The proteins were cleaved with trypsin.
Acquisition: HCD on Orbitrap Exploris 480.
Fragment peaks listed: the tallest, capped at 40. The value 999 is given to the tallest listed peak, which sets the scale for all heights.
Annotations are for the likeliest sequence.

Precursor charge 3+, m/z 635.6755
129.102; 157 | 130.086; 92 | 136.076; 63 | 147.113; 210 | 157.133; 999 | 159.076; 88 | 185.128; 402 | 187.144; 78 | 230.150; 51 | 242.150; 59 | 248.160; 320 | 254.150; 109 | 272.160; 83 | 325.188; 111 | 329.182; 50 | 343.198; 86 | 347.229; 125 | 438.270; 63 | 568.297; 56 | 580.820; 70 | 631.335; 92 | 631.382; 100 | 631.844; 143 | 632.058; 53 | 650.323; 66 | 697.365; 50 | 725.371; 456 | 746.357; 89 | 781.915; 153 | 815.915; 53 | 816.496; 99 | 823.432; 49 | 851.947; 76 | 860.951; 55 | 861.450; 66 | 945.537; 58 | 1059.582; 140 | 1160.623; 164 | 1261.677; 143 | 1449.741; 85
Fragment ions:
- 147.113: y1
- 248.160: y2
- 347.229: y3
- 631.382: y6
- 816.496: y7
- 945.537: y8
- 1059.582: y9
- 1160.623: y10
- 580.820: y10^2
- 1261.677: y11
- 631.335: y11^2
- 1449.741: y13
- 725.371: y13^2
- 781.915: y14^2
- 860.951: y16^2
- 185.128: b2
- 242.150: b3
- 343.198: b4
- 129.102: y1-H2O
- 130.086: y1-NH3
- 230.150: y2-H2O
- 823.432: y15-H2O^2
- 851.947: y16-H2O^2
- 325.188: b4-H2O
- 438.270: b5-H2O
- 157.133: a2
- 159.076: int. GT
- 254.150: int. LGT-H2O
- 272.160: int. LGT
- 329.182: int. GTLG
- 861.450: y16^2+i
Proposed peptide: ALGTLGMTTNEK(+57.02)GQVVTK
Probability correct: 70%
Observed mass: 1904.005 Da